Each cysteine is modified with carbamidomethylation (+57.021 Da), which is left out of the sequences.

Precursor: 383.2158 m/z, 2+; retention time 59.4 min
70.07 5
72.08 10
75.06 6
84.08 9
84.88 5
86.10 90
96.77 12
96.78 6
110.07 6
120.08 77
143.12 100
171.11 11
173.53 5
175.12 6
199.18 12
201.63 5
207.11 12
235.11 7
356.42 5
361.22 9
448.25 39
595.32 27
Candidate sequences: {"GIFSVSR": "95%"}
Modified residues: none
Error: -1.4 ppm
Intensity explained: 84%
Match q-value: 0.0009
Taxon: Bacillus subtilis
Measured neutral mass: 764.417 Da
Residues the ladder does not order: G1-I2, V5-S6
Fragment assignments: 72.08: V immonium, 86.10: L/I immonium, 120.08: F immonium, 143.12: a2, 171.11: b2, 175.12: y1, 207.11: FS-CO internal, 235.11: FS internal, 361.22: y3, 448.25: y4, 595.32: y5

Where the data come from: The study covers Escherichia coli and Bacillus subtilis subsp. subtilis 6051-HGW. Digestion of the proteins employed trypsin. How were the spectra acquired? On Q Exactive Plus, using HCD.